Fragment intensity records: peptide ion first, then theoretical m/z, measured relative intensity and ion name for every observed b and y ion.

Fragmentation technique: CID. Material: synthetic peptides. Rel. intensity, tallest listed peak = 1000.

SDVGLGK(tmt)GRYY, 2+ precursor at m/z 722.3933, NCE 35
1) 443.76: I = 10 = b7 2+
2) 486.78: I = 10 = y6 2+
3) 501.25: I = 20 = y3
4) 543.32: I = 10 = y7 2+
5) 550.32: I = 50 = b9 2+
6) 558.27: I = 10 = y4
7) 571.83: I = 30 = y8 2+
8) 621.36: I = 1000 = y9 2+
9) 631.86: I = 80 = b10 2+
10) 678.88: I = 10 = y10 2+
11) 886.52: I = 10 = b7
12) 972.55: I = 20 = y6
13) 1085.63: I = 10 = y7

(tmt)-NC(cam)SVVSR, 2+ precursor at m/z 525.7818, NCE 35
1) 175.12: I = 310 = y1
2) 230.65: I = 20 = y4 2+
3) 262.15: I = 180 = y2
4) 274.16: I = 20 = y5 2+
5) 344.21: I = 300 = b1
6) 354.18: I = 30 = y6 2+
7) 361.22: I = 90 = y3
8) 460.29: I = 170 = y4
9) 504.24: I = 590 = b2
10) 547.32: I = 140 = y5
11) 591.28: I = 280 = b3
12) 690.34: I = 980 = b4
13) 707.35: I = 300 = y6
14) 789.41: I = 1000 = b5
15) 876.44: I = 570 = b6

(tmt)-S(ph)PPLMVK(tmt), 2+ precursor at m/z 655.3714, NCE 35
1) 376.28: I = 50 = y1
2) 397.17: I = 290 = b1
3) 457.29: I = 40 = y6 2+
4) 475.34: I = 20 = y2
5) 591.27: I = 10 = b3
6) 606.38: I = 1000 = y3
7) 719.47: I = 10 = y4
8) 816.52: I = 30 = y5
9) 913.57: I = 620 = y6
10) 934.47: I = 20 = b6

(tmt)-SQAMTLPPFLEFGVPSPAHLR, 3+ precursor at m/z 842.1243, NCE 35
1) 288.20: I = 20 = y2
2) 297.18: I = 10 = y5 2+
3) 317.20: I = 10 = b1
4) 340.70: I = 10 = y6 2+
5) 389.22: I = 80 = y7 2+
6) 425.26: I = 20 = y3
7) 445.26: I = 20 = b2
8) 496.30: I = 20 = y4
9) 516.30: I = 40 = b3
10) 540.80: I = 40 = y10 2+
11) 593.35: I = 170 = y5
12) 647.34: I = 70 = b4
13) 680.38: I = 30 = y6
14) 735.40: I = 20 = y13 2+
15) 748.39: I = 140 = b5
16) 777.44: I = 900 = y7
17) 783.92: I = 50 = y14 2+
18) 832.45: I = 340 = y15 2+
19) 861.47: I = 1000 = b6
20) 876.51: I = 80 = y8
21) 888.99: I = 60 = y16 2+
22) 933.53: I = 240 = y9
23) 958.52: I = 50 = b7
24) 1005.04: I = 10 = y18 2+
25) 1040.56: I = 10 = y19 2+
26) 1055.58: I = 20 = b8
27) 1080.59: I = 130 = y10
28) 1119.08: I = 40 = b19 2+
29) 1175.63: I = 60 = b20 2+
30) 1202.64: I = 60 = b9
31) 1209.64: I = 90 = y11
32) 1315.73: I = 30 = b10
33) 1322.72: I = 20 = y12
34) 1444.77: I = 30 = b11
35) 1566.84: I = 40 = y14
36) 1747.93: I = 30 = b14

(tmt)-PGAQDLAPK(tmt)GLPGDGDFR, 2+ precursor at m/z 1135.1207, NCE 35
1) 322.19: I = 177 = y2
2) 384.24: I = 25 = b2
3) 455.28: I = 76 = b3
4) 494.24: I = 456 = y4
5) 583.34: I = 63 = b4
6) 609.26: I = 13 = y5
7) 645.85: I = 13 = y10 2+
8) 666.28: I = 38 = y6
9) 694.38: I = 63 = y11 2+
10) 697.41: I = 51 = b10 2+
11) 698.37: I = 772 = b5
12) 763.34: I = 329 = y7
13) 786.44: I = 139 = y13 2+
14) 802.48: I = 25 = b12 2+
15) 811.45: I = 291 = b6
16) 830.99: I = 51 = b13 2+
17) 843.95: I = 76 = y14 2+
18) 876.42: I = 76 = y8
19) 882.49: I = 532 = b7
20) 888.51: I = 291 = b14 2+
21) 907.98: I = 51 = y15 2+
22) 917.02: I = 89 = b15 2+
23) 933.44: I = 127 = y9
24) 943.50: I = 25 = y16 2+
25) 972.01: I = 38 = y17 2+
26) 974.53: I = 114 = b16 2+
27) 1048.06: I = 190 = b17 2+
28) 1290.70: I = 25 = y10
29) 1336.80: I = 139 = b9
30) 1387.75: I = 595 = y11
31) 1393.82: I = 51 = b10
32) 1458.79: I = 152 = y12
33) 1506.90: I = 418 = b11
34) 1571.87: I = 646 = y13
35) 1603.96: I = 25 = b12
36) 1660.98: I = 13 = b13
37) 1686.90: I = 38 = y14
38) 1776.01: I = 1000 = b14
39) 1814.96: I = 25 = y15
40) 1833.03: I = 25 = b15
41) 1948.05: I = 671 = b16